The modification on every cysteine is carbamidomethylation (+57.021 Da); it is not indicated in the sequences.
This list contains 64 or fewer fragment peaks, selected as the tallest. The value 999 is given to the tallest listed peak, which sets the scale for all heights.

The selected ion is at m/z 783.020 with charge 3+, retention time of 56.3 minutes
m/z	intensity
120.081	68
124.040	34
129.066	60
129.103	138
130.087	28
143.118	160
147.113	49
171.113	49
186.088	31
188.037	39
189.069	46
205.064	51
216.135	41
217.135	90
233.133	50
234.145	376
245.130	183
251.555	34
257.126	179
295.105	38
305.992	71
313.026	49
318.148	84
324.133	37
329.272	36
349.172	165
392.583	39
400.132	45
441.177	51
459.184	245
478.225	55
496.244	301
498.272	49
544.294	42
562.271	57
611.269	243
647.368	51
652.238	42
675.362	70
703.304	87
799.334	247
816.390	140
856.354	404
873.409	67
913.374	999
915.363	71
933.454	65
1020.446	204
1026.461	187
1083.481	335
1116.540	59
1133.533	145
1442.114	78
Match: AGQSDPFLGM[Oxidation]IMGLGGGMDFDSK
Est. probability: 0.98
Other possibilities: none
PTMs: oxidation on M10 | Calculated monoisotopic mass: 2346.0330 Da | Intensity explained: 85% | Backbone bonds with an ion: 18 of 22 | Species: Homo sapiens | Precursor neutral mass: 2346.038 Da
Identified fragments: 147.113 -> y1, 234.145 -> y2, 349.172 -> y3, 496.244 -> y4, 611.269 -> y5, 799.334 -> y7, 856.354 -> y8, 913.374 -> y9, 1026.461 -> y10, 1083.481 -> y11, 129.066 -> b2, 257.126 -> b3, 459.184 -> b5, 703.304 -> b7, 816.390 -> b8, 873.409 -> b9, 1020.446 -> b10, 1133.533 -> b11, 129.103 -> y1-H2O, 130.087 -> y1-NH3, 216.135 -> y2-H2O, 478.225 -> y4-H2O, 441.177 -> b5-H2O, 143.118 -> int. LG-CO, 171.113 -> int. LG, 186.088 -> int. GQ, 189.069 -> int. MG, 205.064 -> int. GM[Oxidation], 217.135 -> int. PF-CO, 245.130 -> int. PF, 318.148 -> int. LGM[Oxidation], 562.271 -> int. PFLGM[Oxidation], 120.081 -> imm F

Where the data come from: The sample comes from Homo sapiens. The digestion used trypsin. How were the ions fragmented? By HCD.